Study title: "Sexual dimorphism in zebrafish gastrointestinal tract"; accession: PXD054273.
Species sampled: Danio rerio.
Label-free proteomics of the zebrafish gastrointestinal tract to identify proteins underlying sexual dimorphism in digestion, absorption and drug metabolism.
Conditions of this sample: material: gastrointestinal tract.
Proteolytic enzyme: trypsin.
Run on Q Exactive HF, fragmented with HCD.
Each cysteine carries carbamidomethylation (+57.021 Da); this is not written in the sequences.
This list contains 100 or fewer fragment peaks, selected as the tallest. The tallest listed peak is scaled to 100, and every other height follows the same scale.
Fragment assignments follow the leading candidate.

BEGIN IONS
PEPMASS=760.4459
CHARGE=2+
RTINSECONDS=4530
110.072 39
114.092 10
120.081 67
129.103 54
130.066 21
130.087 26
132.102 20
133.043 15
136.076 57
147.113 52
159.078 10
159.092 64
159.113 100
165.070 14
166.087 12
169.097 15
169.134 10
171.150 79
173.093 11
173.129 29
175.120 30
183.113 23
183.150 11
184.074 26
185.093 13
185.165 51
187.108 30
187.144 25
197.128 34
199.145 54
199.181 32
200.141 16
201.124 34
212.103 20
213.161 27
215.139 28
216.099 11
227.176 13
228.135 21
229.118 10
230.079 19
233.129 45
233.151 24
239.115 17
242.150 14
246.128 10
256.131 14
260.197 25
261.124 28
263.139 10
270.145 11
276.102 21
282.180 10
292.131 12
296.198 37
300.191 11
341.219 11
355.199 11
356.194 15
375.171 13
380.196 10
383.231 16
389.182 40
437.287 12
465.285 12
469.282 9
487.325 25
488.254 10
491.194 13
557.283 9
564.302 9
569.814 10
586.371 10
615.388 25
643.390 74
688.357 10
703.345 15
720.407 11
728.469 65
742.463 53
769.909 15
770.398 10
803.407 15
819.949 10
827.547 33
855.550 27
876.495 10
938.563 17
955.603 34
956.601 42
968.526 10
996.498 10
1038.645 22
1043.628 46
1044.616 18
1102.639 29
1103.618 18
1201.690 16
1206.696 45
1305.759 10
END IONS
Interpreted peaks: 175.120 [y1] | 586.371 [y5] | 643.390 [y6] | 742.463 [y7] | 855.550 [y8] | 956.601 [y9] | 1043.628 [y10] | 1206.696 [y11] | 1305.759 [y12] | 215.139 [b2] | 564.302 [b5] | 197.128 [b2-H2O] | 296.198 [b3-H2O] | 187.144 [a2] | 341.219 [int. LLN] | 136.076 [immonium Y]
ID: LTVYSTLVGLLNAR 0.99
Modifications: none | Elemental formula: C69H118N18O20 | Precursor mass error: +0.2 ppm | Cleavages seen: 9 of 13 | From protein: Nuclear cap-binding protein subunit 1 isoform X1 (ncbp1, A0AC58H8Y9) | Position in protein: 84-97 | Neutral mass: 1518.877 Da | Order taken from the database: L1-T2, L10-A13